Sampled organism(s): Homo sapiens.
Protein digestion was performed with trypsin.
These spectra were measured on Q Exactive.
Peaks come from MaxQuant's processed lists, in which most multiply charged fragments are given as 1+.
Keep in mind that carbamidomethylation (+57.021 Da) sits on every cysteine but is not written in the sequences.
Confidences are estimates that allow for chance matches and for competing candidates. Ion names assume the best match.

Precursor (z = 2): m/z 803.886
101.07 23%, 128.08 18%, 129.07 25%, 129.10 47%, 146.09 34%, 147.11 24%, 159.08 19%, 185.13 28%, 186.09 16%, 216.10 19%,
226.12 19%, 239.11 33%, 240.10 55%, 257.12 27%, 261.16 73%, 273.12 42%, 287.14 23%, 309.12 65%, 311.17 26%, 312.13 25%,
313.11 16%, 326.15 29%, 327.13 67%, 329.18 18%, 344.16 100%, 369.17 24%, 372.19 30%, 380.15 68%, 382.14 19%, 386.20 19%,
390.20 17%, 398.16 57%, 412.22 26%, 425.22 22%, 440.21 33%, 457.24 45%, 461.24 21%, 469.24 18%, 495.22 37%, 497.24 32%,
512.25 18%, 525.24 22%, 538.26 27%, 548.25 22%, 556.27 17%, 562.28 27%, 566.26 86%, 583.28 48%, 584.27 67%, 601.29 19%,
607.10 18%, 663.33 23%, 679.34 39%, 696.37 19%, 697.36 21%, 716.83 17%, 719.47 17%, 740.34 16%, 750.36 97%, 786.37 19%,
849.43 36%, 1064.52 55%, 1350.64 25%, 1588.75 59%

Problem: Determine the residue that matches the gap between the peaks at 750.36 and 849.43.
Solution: Subtraction gives 99.07, which matches the residue mass of valine (V) (99.07).

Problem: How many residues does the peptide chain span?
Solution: Residue count: 15.

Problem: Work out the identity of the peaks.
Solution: 101.07 = a1, 129.10 = y1-H2O, 147.11 = y1, 159.08 = int(SA), 216.10 = int(QS), 239.11 = b2-H2O, 240.10 = b2-NH3, 257.12 = b2, 261.16 = y2, 287.14 = int(QSA), 326.15 = b3-H2O, 327.13 = b3-NH3, 344.16 = b3, 372.19 = y3-H2O, 390.20 = y3, 398.16 = b4-NH3, 425.22 = y8²⁺, 461.24 = y4, 525.24 = b5-H2O, 562.28 = y5, 663.33 = y6, 740.34 = b7-H2O, 750.36 = y7, 849.43 = y8, 1064.52 = y10, 1350.64 = y13

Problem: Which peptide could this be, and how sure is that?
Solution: QQSAQSQVSTTAENK
Confidence: 99%
Next best: nothing close

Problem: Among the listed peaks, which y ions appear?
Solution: y1, y2, y3, y4, y5, y6, y7, y8, y10 and y13.

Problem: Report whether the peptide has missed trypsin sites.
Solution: None were missed.

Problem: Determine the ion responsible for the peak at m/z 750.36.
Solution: At m/z 750.36 the ion is y7, which denotes the last 7 residues (STTAENK), charge 1+.

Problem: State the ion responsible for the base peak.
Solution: Peak m/z 344.16 -> b3: the first 3 residues (QQS), charge 1+.